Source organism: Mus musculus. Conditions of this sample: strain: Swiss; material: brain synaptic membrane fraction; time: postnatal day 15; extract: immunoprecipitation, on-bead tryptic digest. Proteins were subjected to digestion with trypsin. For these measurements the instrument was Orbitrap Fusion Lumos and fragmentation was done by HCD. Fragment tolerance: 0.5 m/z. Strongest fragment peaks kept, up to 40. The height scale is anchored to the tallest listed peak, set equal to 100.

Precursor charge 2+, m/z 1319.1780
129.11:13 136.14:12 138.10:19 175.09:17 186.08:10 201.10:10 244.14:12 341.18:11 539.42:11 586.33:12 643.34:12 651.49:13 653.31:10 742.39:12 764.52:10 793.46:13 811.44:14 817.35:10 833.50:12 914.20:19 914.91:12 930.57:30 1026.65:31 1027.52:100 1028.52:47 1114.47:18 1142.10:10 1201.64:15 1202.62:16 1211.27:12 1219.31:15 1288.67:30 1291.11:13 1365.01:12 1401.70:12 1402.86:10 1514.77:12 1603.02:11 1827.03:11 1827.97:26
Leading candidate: DQTGALGPAPGASILSSSPPPPSTLYR [99%]
Mass error: -1.2 ppm
Share of listed intensity explained: 63%
Source protein: Neuronal tyrosine-phosphorylated phosphoinositide-3-kinase adapter 2 (Nyap2, Q8BM65)
Taxon: Mus musculus
Neutral mass: 2636.341 Da
Order not shown by the fragments: D1-Q2, T3-L6, P8-A9, P10-S13, P21-Y26
Fragment assignments: {"136.14": "immonium Y", "175.09": "y1", "244.14": "b2", "586.33": "b6", "643.34": "b7", "793.46": "b9-H2O", "811.44": "b9", "833.50": "y7", "914.20": "y18++", "930.57": "y8", "1026.65": "y21++", "1027.52": "y9", "1028.52": "y9 13C", "1114.47": "y10", "1201.64": "y11", "1288.67": "y12", "1401.70": "y13", "1402.86": "y13 13C", "1514.77": "y14", "1827.03": "y18"}